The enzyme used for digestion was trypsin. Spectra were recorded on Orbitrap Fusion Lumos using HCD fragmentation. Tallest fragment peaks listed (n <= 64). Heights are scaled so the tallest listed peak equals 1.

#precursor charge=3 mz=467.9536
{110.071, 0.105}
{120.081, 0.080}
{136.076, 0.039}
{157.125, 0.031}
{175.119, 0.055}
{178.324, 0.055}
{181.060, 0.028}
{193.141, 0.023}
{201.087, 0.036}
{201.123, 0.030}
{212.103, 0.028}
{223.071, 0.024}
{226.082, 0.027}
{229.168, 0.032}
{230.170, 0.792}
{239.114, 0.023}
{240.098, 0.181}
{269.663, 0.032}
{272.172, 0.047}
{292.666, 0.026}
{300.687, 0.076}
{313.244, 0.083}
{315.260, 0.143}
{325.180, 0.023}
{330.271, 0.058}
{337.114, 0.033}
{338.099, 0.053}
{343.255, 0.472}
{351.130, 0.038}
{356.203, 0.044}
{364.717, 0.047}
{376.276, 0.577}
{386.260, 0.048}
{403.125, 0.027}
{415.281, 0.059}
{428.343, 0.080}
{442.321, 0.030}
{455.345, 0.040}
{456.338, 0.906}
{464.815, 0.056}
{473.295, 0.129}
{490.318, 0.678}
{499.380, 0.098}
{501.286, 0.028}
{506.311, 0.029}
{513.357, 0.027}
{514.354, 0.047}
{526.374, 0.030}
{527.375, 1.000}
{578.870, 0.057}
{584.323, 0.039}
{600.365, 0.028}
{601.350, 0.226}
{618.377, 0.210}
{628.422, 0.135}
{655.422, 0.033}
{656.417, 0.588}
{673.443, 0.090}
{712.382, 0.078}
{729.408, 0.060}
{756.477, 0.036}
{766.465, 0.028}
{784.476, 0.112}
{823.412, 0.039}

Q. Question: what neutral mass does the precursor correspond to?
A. The value is 1400.839 Da, the product of (m/z − 1.00728) and 3.

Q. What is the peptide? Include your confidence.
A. [TMT6plex]-LLAEQQNK[TMT6plex]
Match probability: 99%
Alternatives: nothing close

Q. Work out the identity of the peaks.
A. 376.276: y1, 490.318: y2, 618.377: y3, 343.255: b1, 456.338: b2, 527.375: b3, 656.417: b4, 784.476: b5, 473.295: y2-NH3, 600.365: y3-H2O, 601.350: y3-NH3, 729.408: y4-NH3, 766.465: b5-H2O, 315.260: a1, 428.343: a2, 499.380: a3, 628.422: a4, 756.477: a5, 201.087: int AE, 230.170: intact tag